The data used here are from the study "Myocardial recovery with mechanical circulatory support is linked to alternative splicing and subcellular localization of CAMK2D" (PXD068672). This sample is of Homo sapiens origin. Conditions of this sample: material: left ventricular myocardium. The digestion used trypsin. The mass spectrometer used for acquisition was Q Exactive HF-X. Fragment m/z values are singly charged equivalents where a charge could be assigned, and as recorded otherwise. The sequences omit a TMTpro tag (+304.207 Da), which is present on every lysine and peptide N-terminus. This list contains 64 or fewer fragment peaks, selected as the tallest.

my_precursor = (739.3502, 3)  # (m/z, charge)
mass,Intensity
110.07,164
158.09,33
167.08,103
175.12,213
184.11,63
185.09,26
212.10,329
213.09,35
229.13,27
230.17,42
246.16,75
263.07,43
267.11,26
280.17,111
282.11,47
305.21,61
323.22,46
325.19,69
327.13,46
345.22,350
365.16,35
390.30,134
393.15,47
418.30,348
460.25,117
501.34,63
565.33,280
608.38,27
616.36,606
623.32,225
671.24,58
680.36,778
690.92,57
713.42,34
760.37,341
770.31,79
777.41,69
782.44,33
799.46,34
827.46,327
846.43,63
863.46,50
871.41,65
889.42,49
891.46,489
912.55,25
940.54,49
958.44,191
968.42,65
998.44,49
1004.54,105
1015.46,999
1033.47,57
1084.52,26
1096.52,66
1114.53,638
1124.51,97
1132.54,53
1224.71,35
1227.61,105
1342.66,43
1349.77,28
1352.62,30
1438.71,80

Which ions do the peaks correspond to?
175.12 -> y1; 246.16 -> y2; 345.22 -> y3; 460.25 -> y4; 623.32 -> y5; 760.37 -> y6; 889.42 -> y7; 418.30 -> b1; 565.33 -> b2; 680.36 -> b3; 777.41 -> b4; 891.46 -> b5; 1004.54 -> b6; 158.09 -> y1-NH3; 229.13 -> y2-NH3; 871.41 -> y7-H2O; 958.44 -> y8-H3PO4; 1015.46 -> y9-H3PO4; 1114.53 -> y10-H3PO4; 1227.61 -> y11-H3PO4; 1438.71 -> y13-H3PO4; 501.34 -> b2-CH4SO; 616.36 -> b3-CH4SO; 713.42 -> b4-CH4SO; 827.46 -> b5-CH4SO; 940.54 -> b6-CH4SO; 390.30 -> a1; 863.46 -> a5; 184.11 -> internal-PN-CO; 185.09 -> internal-DP-CO; 212.10 -> internal-PN; 213.09 -> internal-DP; 263.07 -> internal-M(ox)D; 267.11 -> internal-EH; 325.19 -> internal-PNI; 327.13 -> internal-DPN; 110.07 -> imm. H; 305.21 -> whole tag

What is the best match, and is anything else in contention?
IM(ox)DPNIVGS(ph)EHYDVAR
Assignment confidence: near certain, 99%

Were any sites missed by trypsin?
Zero missed sites.